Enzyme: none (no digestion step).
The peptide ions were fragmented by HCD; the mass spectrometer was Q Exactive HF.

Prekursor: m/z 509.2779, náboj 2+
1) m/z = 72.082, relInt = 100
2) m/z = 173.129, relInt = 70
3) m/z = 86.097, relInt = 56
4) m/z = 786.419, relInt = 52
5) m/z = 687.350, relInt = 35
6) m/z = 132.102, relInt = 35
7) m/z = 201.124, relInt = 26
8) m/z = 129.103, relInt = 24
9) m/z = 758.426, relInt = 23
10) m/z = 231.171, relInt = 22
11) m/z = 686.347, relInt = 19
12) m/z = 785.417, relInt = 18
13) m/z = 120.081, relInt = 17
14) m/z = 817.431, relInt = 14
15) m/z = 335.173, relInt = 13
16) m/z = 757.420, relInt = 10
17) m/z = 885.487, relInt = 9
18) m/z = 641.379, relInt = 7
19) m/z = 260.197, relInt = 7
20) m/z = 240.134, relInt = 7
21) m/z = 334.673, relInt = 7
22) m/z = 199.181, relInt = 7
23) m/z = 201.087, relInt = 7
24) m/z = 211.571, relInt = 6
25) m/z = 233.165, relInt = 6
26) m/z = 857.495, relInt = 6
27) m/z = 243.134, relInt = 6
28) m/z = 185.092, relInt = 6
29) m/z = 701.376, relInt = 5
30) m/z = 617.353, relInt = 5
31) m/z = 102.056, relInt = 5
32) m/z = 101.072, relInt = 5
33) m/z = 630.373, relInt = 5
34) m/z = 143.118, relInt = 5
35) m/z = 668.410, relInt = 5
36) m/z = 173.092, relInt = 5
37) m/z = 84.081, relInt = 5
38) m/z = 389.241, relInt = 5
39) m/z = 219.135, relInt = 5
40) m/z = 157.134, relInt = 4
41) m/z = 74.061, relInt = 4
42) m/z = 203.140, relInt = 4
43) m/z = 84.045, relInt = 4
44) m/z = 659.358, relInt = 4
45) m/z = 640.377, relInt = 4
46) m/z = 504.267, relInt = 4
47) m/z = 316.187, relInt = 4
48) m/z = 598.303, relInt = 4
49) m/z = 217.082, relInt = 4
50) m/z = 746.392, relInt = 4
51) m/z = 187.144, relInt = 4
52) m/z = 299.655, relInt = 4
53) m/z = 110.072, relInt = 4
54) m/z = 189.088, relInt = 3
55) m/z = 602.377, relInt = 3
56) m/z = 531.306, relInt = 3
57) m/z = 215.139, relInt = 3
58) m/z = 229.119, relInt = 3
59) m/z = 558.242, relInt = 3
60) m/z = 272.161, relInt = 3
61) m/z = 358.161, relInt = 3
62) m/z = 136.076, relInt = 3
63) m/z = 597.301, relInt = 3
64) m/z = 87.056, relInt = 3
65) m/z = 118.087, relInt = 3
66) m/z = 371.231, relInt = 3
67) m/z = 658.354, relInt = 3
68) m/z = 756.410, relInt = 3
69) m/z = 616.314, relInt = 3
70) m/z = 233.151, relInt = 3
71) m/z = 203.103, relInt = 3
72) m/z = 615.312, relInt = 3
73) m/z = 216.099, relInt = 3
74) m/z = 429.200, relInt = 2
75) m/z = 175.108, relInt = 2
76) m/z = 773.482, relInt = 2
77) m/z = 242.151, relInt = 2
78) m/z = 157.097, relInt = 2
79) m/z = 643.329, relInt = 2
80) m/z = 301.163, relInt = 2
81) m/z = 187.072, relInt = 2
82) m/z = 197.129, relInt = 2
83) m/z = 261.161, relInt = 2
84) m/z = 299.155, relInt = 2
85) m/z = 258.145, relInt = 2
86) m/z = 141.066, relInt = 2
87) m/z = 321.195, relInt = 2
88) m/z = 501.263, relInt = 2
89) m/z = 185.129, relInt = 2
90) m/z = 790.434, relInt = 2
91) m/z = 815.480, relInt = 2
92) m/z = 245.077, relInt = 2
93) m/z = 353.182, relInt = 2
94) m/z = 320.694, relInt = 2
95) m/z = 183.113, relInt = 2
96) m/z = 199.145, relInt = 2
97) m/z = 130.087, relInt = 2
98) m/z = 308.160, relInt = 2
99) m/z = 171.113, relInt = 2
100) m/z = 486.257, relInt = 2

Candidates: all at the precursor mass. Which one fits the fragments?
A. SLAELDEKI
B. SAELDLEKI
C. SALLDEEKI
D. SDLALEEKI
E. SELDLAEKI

Candidate A, SLAELDEKI. The counts of b and y ions that match are 9 for A, 4 for B, 5 for C, 5 for D and 4 for E.

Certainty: 0.99
Ions assigned:
84.045: immonium E-18
84.081: immonium K-17
86.097: immonium L/I
102.056: immonium E
132.102: y1
173.129: a2
183.113: b2-18
201.124: b2
260.197: y2
272.161: b3
358.161: internal ELD
371.231: y3-18
389.241: y3
429.200: internal AELD
486.257: y4-18
504.267: y4
617.353: y5
746.392: y6
817.431: y7